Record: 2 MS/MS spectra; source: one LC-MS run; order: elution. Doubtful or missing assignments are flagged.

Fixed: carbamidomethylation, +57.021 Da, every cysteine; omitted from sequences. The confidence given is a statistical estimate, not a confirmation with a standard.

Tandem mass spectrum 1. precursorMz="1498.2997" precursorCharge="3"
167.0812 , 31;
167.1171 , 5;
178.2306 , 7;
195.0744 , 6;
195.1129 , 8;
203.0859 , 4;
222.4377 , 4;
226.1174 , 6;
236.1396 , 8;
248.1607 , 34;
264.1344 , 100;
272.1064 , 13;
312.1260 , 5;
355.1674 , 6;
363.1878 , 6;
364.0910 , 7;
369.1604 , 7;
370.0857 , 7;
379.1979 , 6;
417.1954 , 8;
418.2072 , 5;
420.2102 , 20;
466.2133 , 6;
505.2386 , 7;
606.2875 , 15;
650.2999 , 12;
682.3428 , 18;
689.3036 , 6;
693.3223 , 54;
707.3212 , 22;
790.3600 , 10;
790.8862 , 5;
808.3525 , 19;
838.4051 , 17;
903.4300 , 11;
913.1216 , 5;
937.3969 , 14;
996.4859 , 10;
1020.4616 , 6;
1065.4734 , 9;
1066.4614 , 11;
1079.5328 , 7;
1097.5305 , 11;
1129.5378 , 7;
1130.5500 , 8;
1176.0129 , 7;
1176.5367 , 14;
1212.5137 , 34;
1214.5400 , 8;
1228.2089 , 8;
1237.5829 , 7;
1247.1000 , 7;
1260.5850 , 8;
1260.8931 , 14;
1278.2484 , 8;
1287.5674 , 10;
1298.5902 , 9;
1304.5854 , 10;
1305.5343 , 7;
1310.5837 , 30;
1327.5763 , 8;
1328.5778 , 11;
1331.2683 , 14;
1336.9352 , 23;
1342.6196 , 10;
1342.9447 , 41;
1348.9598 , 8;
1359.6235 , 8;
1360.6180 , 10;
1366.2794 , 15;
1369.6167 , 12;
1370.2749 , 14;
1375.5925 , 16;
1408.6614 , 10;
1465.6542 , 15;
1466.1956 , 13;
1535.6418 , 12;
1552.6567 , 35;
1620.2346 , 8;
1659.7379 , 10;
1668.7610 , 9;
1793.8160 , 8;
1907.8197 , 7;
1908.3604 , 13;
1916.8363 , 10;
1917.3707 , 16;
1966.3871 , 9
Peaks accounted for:
- 203.0859: b2+
- 248.1607: y2+
- 272.1064: b3-H3PO4+
- 363.1878: y3+
- 369.1604: b4-H3PO4+
- 370.0857: b3+
- 379.1979: int. PPPS
- 420.2102: y4+
- 466.2133: b5-H3PO4+
- 606.2875: y5+
- 650.2999: b7-H3PO4+
- 693.3223: y6+
- 707.3212: b8-H3PO4+
- 808.3525: y7+
- 937.3969: y8+
- 1130.5500: b13-H3PO4+
- 1176.0129: y20++
- 1212.5137: y10+
- 1465.6542: precursor-H3PO4+++
- 1535.6418: y13-NH3+
- 1552.6567: y13+
- 1907.8197: y34-H2O++
- 1916.8363: y34++
What it could be:
- MAS[+79.9663]PPPSGPPSAAHTPFHQS[+79.9663]PVEEKSEPQDFQEDSWGDTK | 0.45
- MAS[+79.9663]PPPSGPPSAAHT[+79.9663]PFHQSPVEEKSEPQDFQEDSWGDTK | 0.35
- something unlisted | 0.20
The fragments leave the site open.

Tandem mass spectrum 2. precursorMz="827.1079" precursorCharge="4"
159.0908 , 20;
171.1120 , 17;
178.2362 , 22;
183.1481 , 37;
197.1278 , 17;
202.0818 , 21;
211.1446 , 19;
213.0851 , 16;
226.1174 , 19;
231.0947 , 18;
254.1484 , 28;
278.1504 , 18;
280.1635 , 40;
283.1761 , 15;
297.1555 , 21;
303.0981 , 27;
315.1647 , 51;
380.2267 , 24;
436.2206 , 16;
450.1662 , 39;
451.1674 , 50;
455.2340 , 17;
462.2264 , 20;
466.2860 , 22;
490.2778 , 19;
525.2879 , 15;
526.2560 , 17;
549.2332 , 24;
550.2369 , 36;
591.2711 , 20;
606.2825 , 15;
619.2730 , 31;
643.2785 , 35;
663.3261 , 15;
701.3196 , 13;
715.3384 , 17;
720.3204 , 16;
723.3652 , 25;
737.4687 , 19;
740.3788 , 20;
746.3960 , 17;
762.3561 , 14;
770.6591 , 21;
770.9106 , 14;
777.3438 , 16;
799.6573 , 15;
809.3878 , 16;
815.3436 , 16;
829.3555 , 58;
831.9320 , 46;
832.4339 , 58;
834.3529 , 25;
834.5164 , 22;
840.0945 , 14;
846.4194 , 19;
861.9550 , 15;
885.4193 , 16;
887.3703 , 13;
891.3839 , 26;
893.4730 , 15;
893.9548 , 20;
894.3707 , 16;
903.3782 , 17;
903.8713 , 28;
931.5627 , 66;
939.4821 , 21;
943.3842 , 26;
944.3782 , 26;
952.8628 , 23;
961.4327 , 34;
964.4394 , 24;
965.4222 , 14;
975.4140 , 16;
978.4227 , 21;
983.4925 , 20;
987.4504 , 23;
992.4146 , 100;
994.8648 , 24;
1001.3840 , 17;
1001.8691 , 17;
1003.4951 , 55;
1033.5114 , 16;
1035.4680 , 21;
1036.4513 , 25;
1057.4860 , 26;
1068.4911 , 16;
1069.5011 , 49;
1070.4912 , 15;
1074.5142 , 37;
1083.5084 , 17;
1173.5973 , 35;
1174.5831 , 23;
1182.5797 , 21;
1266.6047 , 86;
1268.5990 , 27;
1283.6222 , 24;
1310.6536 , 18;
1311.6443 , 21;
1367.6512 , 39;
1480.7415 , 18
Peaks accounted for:
- 159.0908: W immonium
- 462.2264: y6+
- 606.2825: y8+
- 643.2785: b5+
- 720.3204: y10+
- 777.3438: y11+
- 829.3555: b6+
- 891.3839: y13+
- 964.4394: b18-H3PO4++
- 978.4227: y14+
- 992.4146: b7+
What it could be:
- HFTEQWYPVT[+79.9663]LPTGSGGSGGMGSGGGGGSGGGSGGK | 0.60
- HFTEQWYPVTLPTGS[+79.9663]GGSGGMGSGGGGGSGGGSGGK | 0.10
- HFTEQWYPVTLPTGSGGS[+79.9663]GGMGSGGGGGSGGGSGGK | 0.05
- HFTEQWYPVTLPT[+79.9663]GSGGSGGMGSGGGGGSGGGSGGK | 0.05
- something unlisted | 0.20
The fragments leave the site open.

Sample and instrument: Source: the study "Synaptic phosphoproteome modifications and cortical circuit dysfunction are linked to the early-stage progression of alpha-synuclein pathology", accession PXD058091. The material is from Mus musculus. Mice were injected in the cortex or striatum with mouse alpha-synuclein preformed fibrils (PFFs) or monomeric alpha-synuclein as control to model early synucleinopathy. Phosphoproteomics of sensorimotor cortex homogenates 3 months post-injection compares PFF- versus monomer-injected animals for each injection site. Sample details: strain: C57; material: sensorimotor cortex homogenate; treatment: monomeric alpha-synuclein (control); time: 3 months post-injection; extract: phosphopeptide enrichment (PolyMAC). The protease used was trypsin. The mass spectrometer used was Orbitrap Fusion Lumos, with HCD as the fragmentation method.